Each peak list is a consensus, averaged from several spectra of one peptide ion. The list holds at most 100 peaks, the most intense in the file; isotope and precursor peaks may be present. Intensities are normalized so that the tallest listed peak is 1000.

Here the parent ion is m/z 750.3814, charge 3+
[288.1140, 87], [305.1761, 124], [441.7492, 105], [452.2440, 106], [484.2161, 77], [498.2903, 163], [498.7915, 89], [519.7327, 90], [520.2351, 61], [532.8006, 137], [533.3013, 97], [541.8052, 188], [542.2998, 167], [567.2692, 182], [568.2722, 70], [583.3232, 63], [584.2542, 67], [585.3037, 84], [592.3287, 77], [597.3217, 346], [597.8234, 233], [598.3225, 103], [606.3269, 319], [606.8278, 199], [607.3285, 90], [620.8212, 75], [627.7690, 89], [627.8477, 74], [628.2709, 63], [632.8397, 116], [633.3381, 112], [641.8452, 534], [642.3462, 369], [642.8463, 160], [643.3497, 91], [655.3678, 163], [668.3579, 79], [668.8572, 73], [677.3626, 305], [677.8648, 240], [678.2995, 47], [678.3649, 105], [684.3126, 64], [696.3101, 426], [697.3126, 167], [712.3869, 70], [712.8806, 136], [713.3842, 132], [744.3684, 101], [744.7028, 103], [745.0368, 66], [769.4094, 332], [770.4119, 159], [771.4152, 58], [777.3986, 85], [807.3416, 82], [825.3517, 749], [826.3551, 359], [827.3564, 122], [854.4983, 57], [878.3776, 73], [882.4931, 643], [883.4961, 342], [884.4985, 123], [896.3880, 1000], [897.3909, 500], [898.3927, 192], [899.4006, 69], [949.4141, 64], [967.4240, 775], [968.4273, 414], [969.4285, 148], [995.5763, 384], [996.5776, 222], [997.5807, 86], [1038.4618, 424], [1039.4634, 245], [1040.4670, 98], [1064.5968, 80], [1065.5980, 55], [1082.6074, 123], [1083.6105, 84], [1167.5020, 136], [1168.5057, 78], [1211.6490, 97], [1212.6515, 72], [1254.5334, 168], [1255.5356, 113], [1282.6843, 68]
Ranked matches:
* KLDGQLGGLLSEAAAEEDFTGK (confidence 0.99)
Mods: none
Chemical formula: C97H157N25O36
Calculated monoisotopic mass: 2248.1223 Da
Explained intensity: 98%
Backbone bonds with an ion: 14 of 21
Identified fragments:
ion	m/z
SEA internal	288.1140
y3	305.1761
b9 2+	441.7492
y4	452.2440
y9 2+	484.2161
b10 2+	498.2903
b10 2+ isotope	498.7915
y10 2+	519.7327
y10 2+ isotope	520.2351
b11-H2O 2+	532.8006
b11-H2O 2+ isotope	533.3013
b11 2+	541.8052
b11 2+ isotope	542.2998
y5	567.2692
y5 isotope	568.2722
y11 2+	584.2542
b12-H2O 2+	597.3217
b12-H2O 2+ isotope	597.8234
b12-H2O 2+ 2nd isotope	598.3225
b12 2+	606.3269
b12 2+ isotope	606.8278
b12 2+ 2nd isotope	607.3285
y12 2+	627.7690
y12 2+ isotope	628.2709
b13-H2O 2+	632.8397
b13-H2O 2+ isotope	633.3381
b13 2+	641.8452
b13 2+ isotope	642.3462
b13 2+ 2nd isotope	642.8463
b13 2+ 3rd isotope	643.3497
b6	655.3678
b14-H2O 2+	668.3579
b14-H2O 2+ isotope	668.8572
b14 2+	677.3626
b14 2+ isotope	677.8648
y6-H2O	678.2995
b14 2+ 2nd isotope	678.3649
y13 2+	684.3126
y6	696.3101
y6 isotope	697.3126
b7	712.3869
b15 2+	712.8806
b15 2+ isotope	713.3842
parent-H2O 3+	744.3684
parent-H2O 3+ isotope	744.7028
parent-H2O 3+ 2nd isotope	745.0368
b8	769.4094
b8 isotope	770.4119
b8 2nd isotope	771.4152
b16 2+	777.3986
y7-H2O	807.3416
y7	825.3517
y7 isotope	826.3551
y7 2nd isotope	827.3564
a9	854.4983
y8-H2O	878.3776
b9	882.4931
b9 isotope	883.4961
b9 2nd isotope	884.4985
y8	896.3880
y8 isotope	897.3909
y8 2nd isotope	898.3927
y8 3rd isotope	899.4006
y9-H2O	949.4141
y9	967.4240
y9 isotope	968.4273
y9 2nd isotope	969.4285
b10	995.5763
b10 isotope	996.5776
b10 2nd isotope	997.5807
y10	1038.4618
y10 isotope	1039.4634
y10 2nd isotope	1040.4670
b11-H2O	1064.5968
b11-H2O isotope	1065.5980
b11	1082.6074
b11 isotope	1083.6105
y11	1167.5020
y11 isotope	1168.5057
b12	1211.6490
b12 isotope	1212.6515
y12	1254.5334
y12 isotope	1255.5356
b13	1282.6843

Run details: Taxonomy: Zea mays. The fragmentation method was CID.